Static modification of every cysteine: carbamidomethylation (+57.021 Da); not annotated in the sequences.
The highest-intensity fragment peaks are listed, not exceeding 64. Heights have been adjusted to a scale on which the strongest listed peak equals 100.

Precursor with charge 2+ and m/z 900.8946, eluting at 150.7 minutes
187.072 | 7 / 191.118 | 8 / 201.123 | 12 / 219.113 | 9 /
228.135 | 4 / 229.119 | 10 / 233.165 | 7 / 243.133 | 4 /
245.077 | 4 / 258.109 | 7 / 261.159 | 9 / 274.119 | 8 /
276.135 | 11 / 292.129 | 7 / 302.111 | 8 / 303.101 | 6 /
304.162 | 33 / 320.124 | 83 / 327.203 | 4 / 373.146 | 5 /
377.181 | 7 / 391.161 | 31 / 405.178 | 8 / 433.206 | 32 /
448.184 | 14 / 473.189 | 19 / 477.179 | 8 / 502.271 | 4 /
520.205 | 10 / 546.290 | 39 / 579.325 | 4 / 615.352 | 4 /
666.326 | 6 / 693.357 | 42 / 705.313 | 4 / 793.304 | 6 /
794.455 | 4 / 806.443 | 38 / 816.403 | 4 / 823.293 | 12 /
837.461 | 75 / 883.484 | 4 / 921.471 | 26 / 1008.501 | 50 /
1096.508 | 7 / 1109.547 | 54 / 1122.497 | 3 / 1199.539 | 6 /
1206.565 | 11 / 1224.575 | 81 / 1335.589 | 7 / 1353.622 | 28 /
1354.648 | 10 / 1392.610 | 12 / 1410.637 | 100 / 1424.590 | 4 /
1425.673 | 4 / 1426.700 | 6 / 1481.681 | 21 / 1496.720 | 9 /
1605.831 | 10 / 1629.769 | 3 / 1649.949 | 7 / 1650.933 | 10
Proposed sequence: [+43.0058]-EFAGEDTSDLFLEER
Reliability: probable
Mods: carbamylation on the N-terminus
Calculated monoisotopic mass: 1799.7850 Da
Precursor error: -5.7 ppm
Intensity explained: 73%
Source protein: Exportin-1 (XPO1, O14980)
Protein positions: 1024-1038
Species: Homo sapiens
Observed mass: 1799.775 Da
Residues the ladder does not order: E1-F2, E14-R15
Ion assignments: internal-GE 187.072; internal-FA-CO 191.118; internal-DL-CO 201.123; internal-FA 219.113; internal-DL 229.119; internal-LF-CO 233.165; internal-LE 243.133; internal-ED 245.077; internal-AGE 258.109; internal-LF 261.159; internal-FAG 276.135; a2 292.129; b2-H2O 302.111; y2 304.162; b2 320.124; b3 391.161; internal-FAGE 405.178; y3 433.206; b4 448.184; y4 546.290; y5 693.357; b7 793.304; y6 806.443; y7 921.471; y8 1008.501; y9 1109.547; y10-H2O 1206.565; y10 1224.575; y11 1353.622; y12 1410.637; y13 1481.681

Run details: Organism(s): Homo sapiens. Conditions of this sample: run type: fraction series; material: cell lysate tryptic digest; method: 2D SCX-RP UHPLC-MS/MS, long gradients; fraction: SCX flow-through. Cleavage enzyme: trypsin. Peptides were fragmented with HCD.